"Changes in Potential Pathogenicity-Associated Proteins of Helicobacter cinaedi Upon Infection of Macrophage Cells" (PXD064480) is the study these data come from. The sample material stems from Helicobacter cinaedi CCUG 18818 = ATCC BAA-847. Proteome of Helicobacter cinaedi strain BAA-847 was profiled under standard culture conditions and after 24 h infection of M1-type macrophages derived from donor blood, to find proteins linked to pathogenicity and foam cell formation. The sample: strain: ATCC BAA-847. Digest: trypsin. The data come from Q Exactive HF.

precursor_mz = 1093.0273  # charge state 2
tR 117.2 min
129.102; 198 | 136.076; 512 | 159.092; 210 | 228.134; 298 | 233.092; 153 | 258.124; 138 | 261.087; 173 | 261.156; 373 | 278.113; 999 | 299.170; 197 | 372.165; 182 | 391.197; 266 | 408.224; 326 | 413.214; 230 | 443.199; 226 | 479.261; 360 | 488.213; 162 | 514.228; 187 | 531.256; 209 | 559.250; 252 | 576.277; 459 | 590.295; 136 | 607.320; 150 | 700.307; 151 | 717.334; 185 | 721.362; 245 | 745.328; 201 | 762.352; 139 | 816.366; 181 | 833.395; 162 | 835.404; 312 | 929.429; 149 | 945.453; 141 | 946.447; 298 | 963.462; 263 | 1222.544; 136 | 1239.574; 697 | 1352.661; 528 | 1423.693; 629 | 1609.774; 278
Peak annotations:
m/z 261.16: y(2) +NK
m/z 408.22: y(3) +F
m/z 479.26: y(4) +A
m/z 607.32: y(5) +Q
m/z 721.36: y(6) +N
m/z 835.40: y(7) +N
m/z 963.46: y(8) +Q
m/z 1239.57: y(10) +FE
m/z 1352.66: y(11) +L
m/z 1423.69: y(12) +A
m/z 1609.77: y(13) +W
m/z 278.11: b(2) +YN
m/z 391.20: b(3) +L
m/z 576.28: b(5) +NA
m/z 762.35: b(6) +W
m/z 833.40: b(7) +A
m/z 129.10: y(1)-H2O
m/z 590.30: y(5)-NH3
m/z 1222.54: y(10)-NH3
m/z 261.09: b(2)-NH3
m/z 488.21: b(4)-NH3
m/z 559.25: b(5)-NH3
m/z 745.33: b(6)-NH3
m/z 816.37: b(7)-NH3
m/z 228.13: internal-NL
m/z 258.12: internal-AW
m/z 299.17: internal-LNA
m/z 372.17: internal-NAW
m/z 413.21: internal-NLNA
m/z 136.08: immonium Y
m/z 159.09: immonium W
Best match: YNLNAWALFEQNNQAFNK - firm
Theoretical neutral mass: 2184.0389 Da
Share of listed intensity explained: 85%
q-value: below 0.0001
Observed mass: 2184.040 Da